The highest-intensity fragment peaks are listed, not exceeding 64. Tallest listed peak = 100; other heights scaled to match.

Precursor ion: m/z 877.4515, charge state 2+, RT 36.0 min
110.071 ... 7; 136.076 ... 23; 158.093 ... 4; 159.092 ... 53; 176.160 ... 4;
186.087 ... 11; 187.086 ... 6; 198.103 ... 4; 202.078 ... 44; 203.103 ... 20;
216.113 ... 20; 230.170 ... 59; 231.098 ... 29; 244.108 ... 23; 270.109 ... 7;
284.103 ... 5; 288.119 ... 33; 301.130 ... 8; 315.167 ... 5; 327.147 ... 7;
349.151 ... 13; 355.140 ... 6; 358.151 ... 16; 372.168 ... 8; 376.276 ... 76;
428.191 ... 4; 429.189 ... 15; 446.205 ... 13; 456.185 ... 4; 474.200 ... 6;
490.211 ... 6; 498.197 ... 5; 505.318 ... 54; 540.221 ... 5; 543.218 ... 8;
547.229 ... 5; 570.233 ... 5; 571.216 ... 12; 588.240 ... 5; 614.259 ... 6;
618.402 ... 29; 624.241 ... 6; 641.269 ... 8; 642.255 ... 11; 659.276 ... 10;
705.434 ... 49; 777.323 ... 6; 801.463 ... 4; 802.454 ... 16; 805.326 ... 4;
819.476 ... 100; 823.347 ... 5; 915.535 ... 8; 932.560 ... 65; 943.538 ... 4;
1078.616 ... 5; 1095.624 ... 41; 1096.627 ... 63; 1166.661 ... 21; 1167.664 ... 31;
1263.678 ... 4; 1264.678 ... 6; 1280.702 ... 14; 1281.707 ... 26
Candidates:
  TEGWNAYINSLEK[+229.1629] [confident, 99%]
Theoretical neutral mass: 1752.8886 Da; Explained intensity: 77%; Bond coverage: 11 of 12; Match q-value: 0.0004; Source protein: Orotate phosphoribosyltransferase (pyrE, A0A1Z3W4F0); Residues: 442-454; Neutral mass: 1752.888 Da
Identified fragments: {"imm Y": 136.076, "int. NA-CO": 158.093, "imm W": 159.092, "int. NA": 186.087, "a2": 203.103, "int. GW-CO": 216.113, "tag ion": 230.170, "b2": 231.098, "int. GW": 244.108, "b3-H2O": 270.109, "b3": 288.119, "int. WN": 301.130, "int. INS": 315.167, "int. NAY": 349.151, "int. GWN": 358.151, "int. WNA": 372.168, "y1": 376.276, "int. GWNA": 429.189, "a4": 446.205, "b4-H2O": 456.185, "b4": 474.200, "y2": 505.318, "b5-H2O": 570.233, "b5-NH3": 571.216, "b5": 588.240, "y3": 618.402, "b6-H2O": 641.269, "b6-NH3": 642.255, "b6": 659.276, "y4": 705.434, "y5-H2O": 801.463, "y5-NH3": 802.454, "y5": 819.476, "y6-NH3": 915.535, "y6": 932.560, "y7": 1095.624, "y8": 1166.661, "y9-NH3": 1263.678, "y9-NH3 iso1": 1264.678, "y9": 1280.702}

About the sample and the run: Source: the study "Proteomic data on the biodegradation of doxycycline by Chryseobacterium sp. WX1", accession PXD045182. Taxonomy: Chryseobacterium sp. P567. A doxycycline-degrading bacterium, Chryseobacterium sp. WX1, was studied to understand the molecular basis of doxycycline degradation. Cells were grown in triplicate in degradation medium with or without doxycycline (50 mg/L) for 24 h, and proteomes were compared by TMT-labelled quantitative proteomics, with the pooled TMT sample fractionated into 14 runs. The sample: strain: WX1; material: cells; time: 24 h; medium: doxycycline degradation medium. Peptides were produced with trypsin as the protease. Peptides were fragmented with HCD and the spectra were recorded on Orbitrap Exploris 480.